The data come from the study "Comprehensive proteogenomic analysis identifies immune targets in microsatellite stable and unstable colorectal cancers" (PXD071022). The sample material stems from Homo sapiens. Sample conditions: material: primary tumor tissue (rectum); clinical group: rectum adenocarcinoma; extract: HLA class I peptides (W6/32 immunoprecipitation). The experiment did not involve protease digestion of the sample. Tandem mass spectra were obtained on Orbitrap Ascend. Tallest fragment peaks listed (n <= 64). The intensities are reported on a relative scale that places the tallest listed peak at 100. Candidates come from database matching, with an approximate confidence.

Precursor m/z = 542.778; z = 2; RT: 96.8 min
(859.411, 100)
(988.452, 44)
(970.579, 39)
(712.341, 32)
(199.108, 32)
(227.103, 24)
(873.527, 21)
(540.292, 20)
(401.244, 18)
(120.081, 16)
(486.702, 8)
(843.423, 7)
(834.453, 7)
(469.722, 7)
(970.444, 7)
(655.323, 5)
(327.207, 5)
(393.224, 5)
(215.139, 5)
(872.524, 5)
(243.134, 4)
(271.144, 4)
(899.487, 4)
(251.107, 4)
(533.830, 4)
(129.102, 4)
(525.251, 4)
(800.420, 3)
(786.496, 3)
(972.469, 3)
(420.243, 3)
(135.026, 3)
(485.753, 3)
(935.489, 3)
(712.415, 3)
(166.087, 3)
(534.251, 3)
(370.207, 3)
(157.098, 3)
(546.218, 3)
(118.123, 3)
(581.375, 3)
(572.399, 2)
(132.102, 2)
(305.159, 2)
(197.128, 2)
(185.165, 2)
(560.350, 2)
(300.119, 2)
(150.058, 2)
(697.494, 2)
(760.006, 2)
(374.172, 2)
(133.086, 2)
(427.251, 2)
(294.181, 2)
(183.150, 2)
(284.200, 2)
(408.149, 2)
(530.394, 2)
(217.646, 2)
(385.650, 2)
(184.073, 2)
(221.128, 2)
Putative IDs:
- KPSNIFFTM: 50%
Observed mass: 1083.541 Da
Fragment ions:
ion	m/z
y_1	150.06
y_2	251.11
y_7	859.41
b_7	834.45
b_8	935.49
immonium F	120.08
Likely co-fragmented peptide: PEFGDFARF (2+), giving y_1 166.09, b_2 227.10, b_3 374.17, y_3 393.22, y_4 540.29, b_5 546.22, y_5 655.32, y_6 712.34, y_8 988.45